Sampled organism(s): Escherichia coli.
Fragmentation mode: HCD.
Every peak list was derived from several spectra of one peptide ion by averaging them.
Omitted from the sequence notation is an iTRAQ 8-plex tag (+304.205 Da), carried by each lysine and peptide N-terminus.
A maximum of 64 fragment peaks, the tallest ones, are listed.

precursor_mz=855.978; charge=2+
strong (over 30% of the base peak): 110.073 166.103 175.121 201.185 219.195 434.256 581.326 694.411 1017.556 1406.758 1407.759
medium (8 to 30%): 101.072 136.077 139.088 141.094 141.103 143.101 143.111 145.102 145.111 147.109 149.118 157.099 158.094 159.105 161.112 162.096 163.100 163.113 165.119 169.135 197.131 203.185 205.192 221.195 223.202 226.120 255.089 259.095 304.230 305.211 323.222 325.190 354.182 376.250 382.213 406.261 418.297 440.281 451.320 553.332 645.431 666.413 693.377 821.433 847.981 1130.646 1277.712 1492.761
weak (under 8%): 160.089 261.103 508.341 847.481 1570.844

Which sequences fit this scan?
EFIPVQGVYAAGR
Confidence: secure

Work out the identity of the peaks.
{"imm(Q)": 101.072, "imm(Y)": 136.077, "y_1-17": 158.094, "y_1": 175.121, "whole tag": 305.211, "PVQ internal": 325.190, "PVQG internal": 382.213, "a_1": 406.261, "b_1": 434.256, "a_2": 553.332, "b_2": 581.326, "a_3": 666.413, "y_7": 693.377, "b_3": 694.411, "y_8": 821.433, "prec-17^2+": 847.481, "prec-17^2+ 13C": 847.981, "y_10": 1017.556, "y_11": 1130.646, "y_12": 1277.712}